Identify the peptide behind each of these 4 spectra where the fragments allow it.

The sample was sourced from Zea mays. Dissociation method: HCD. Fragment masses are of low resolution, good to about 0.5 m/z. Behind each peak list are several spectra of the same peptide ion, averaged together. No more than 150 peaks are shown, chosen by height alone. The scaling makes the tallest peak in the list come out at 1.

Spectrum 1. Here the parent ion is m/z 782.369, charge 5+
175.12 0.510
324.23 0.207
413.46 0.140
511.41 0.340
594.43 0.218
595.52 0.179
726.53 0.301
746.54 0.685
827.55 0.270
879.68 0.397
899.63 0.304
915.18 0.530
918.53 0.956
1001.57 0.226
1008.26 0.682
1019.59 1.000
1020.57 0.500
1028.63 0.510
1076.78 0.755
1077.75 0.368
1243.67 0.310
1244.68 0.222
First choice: (ac)-TIAKGPDTTTW(ox)IWNLHADAHDFDSHTGDLEEISR
Est. probability: 70%
Could also be: TIAK(ac)GPDTTTW(ox)IWNLHADAHDFDSHTGDLEEISR (10%); TIAK(ac)GPDTTTWIW(ox)NLHADAHDFDSHTGDLEEISR (10%)
Marked peaks (first sequence):
y1	175.12
y6	746.54
y8	918.53
y9	1019.59
y11	1243.67
y16 2+	915.18
y18 2+	1008.26
y19 2+	1076.78
b10	1028.63
y9-H2O	1001.57
y9 M+1	1020.57
y11 M+1	1244.68

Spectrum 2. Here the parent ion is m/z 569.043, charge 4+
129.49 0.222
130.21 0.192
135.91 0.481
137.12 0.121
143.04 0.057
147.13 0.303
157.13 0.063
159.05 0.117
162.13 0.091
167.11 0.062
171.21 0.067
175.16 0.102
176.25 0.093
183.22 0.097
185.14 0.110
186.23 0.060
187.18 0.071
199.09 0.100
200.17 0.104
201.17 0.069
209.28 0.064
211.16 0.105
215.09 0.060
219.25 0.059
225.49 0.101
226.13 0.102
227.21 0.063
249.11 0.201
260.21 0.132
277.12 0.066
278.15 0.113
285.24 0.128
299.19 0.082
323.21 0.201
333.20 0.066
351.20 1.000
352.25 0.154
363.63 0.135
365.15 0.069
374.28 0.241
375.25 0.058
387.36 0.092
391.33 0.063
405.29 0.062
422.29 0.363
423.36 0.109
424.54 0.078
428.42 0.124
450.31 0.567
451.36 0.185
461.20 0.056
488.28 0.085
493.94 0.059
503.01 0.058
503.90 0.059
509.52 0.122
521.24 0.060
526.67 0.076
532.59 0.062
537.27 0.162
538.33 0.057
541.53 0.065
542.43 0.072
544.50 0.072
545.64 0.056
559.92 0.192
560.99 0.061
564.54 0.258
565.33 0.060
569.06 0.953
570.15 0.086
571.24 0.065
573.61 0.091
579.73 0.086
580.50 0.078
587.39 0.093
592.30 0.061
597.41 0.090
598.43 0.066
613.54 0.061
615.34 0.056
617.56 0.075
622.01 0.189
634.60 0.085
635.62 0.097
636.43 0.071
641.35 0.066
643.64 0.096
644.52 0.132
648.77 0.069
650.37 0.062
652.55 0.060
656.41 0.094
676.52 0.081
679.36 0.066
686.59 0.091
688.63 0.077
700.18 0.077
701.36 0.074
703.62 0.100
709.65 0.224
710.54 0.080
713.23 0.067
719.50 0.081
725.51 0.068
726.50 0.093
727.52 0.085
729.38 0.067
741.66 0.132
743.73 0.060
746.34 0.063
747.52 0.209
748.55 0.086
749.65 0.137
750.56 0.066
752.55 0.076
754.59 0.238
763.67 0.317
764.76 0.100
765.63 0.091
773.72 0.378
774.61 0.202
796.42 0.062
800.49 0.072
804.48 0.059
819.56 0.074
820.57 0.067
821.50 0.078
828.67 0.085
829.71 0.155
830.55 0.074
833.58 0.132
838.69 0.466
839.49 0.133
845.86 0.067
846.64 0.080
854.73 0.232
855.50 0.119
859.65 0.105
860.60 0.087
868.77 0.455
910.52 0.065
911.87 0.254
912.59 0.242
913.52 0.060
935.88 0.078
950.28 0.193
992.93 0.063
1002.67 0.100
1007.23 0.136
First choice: RGHVFEEMQ(deam)RPGTPLYNIK
Est. probability: 99%
Elemental formula: C101H157N29O29S | Residues whose order the peaks leave open: R1-H3, Q9-R10, P11-T13
Marked peaks:
y1	147.13
y2	260.21
y3	374.28
y4	537.27
y5	650.37
y6	747.52
y9	1002.67
y11 2+	644.52
y14 2+	838.69
y15 2+	912.59
b3	351.20
b4	450.31
b5	597.41
b5 2+	299.19
b6	726.50
b7 2+	428.42
b13 2+	763.67
b15 2+	868.77
b3-H2O	333.20
a3	323.21
a4	422.29
b3 M+1	352.25
y3 M+1	375.25
b4 M+1	451.36
y4 M+1	538.33
y6 M+1	748.55

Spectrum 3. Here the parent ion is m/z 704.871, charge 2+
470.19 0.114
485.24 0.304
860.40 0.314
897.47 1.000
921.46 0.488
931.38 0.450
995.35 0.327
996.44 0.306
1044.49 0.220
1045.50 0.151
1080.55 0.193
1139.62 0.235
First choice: SLESASTAIM(ox)AALK
Est. probability: 60%
Marked peaks:
y9	921.46
b9	860.40
b5-H2O	470.19

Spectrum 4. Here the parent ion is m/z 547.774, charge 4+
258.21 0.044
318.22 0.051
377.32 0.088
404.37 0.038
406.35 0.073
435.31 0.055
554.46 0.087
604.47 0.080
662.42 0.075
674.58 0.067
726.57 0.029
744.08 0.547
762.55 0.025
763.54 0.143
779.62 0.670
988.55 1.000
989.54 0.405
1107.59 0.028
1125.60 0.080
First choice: RTFLIASNC(cam)HPQTIDVC(cam)R
Est. probability: 90%
Elemental formula: C92H150N30O28S2 | Residues whose order the peaks leave open: R1-T2, F3-I5, S7-C9, P11-Q12, I14-R18
Marked peaks:
y5	662.42
y6	763.54
y8	988.55
y9	1125.60
y12 2+	744.08
y13 2+	779.62
b2	258.21
y2-NH3	318.22
y9-H2O	1107.59
y9-H2O 2+	554.46
a3	377.32
a6	674.58
y8 M+1	989.54